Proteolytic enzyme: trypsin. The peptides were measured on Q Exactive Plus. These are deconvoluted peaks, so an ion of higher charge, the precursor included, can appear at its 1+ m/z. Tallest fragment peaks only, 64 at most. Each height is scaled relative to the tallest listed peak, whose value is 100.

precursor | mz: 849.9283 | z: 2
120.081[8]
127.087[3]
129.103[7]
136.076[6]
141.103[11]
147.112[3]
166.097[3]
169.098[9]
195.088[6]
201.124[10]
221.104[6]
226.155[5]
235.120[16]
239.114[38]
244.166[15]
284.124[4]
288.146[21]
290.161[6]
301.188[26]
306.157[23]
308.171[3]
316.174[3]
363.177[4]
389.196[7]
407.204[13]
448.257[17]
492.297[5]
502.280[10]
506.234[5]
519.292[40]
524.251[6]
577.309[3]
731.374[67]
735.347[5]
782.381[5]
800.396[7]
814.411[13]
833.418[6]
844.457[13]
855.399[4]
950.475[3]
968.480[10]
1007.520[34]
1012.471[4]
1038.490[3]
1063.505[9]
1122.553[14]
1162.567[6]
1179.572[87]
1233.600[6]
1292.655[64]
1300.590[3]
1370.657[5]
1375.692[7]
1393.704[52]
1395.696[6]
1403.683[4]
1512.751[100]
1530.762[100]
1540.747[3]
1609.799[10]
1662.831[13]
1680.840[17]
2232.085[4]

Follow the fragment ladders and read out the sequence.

The 2+ precursor ion, m/z 849.9283, has neutral mass 1697.842 Da.

The y-ion series, read from the C-terminus, with a start of 19.018 (water plus a proton):
y1 147.112: +128.094 = K
y2 244.166: +97.054 = P
y3 301.188: +57.022 = G
y4 448.257: +147.069 = F
y5 519.292: +71.035 = A
y7 731.374: +212.082 = a gap that fits D + P (order open)
y8 844.457: +113.083 = L/I
y9 1007.520: +163.063 = Y
y10 1122.553: +115.033 = D
y11 1179.572: +57.019 = G
y12 1292.655: +113.083 = L/I
y13 1393.704: +101.049 = T
y14 1530.762: +137.058 = H
Beyond the last y ion, up to the whole peptide (MH+): 168.09 = a gap that fits A + P (order open)

From a start of one proton (1.007), the b ions read from the N-terminal end:
b2 169.098: +168.091 = a gap that fits A + P (order open)
b3 306.157: +137.059 = H
b4 407.204: +101.047 = T
b6 577.309: +170.105 = a gap that fits A + V, or G + L/I (order open)
b8 855.399: +278.090 = a gap that fits D + Y, or F + M, or M + M(+15.99) (order open)
b9 968.480: +113.081 = L/I

These steps get as far as [168.091 Da]HTLGDYL[212.082 Da]AFGPK, leaving the gaps open. L = Leu or Ile.

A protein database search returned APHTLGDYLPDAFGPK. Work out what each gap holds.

168.091 = AP (calculated 168.090)
212.082 = PD (calculated 212.080)
Whole peptide: calculated 1697.841 Da, measured 1697.842.

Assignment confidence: 0.99
Annotated peaks: immonium F at 120.08 | y1-18 at 129.10 | immonium Y at 136.08 | a2 at 141.10 | y1 at 147.11 | b2 at 169.10 | HT-18 internal at 221.10 | y2-18 at 226.16 | PH internal at 235.12 | HT internal at 239.11 | y2 at 244.17 | PDA internal at 284.12 | b3-18 at 288.15 | y3 at 301.19 | b3 at 306.16 | b4-18 at 389.20 | b4 at 407.20 | y4 at 448.26 | b5-18 at 502.28 | y5 at 519.29 | b6 at 577.31 | y7 at 731.37 | y15^2 at 814.41 | y8 at 844.46 | b8 at 855.40 | b9-18 at 950.48 | b9 at 968.48 | y9 at 1007.52 | y10 at 1122.55 | y11 at 1179.57 | b12-18 at 1233.60 | y12 at 1292.66 | y13-18 at 1375.69 | y13 at 1393.70 | y14-18 at 1512.75 | y14 at 1530.76 | y15-18 at 1609.80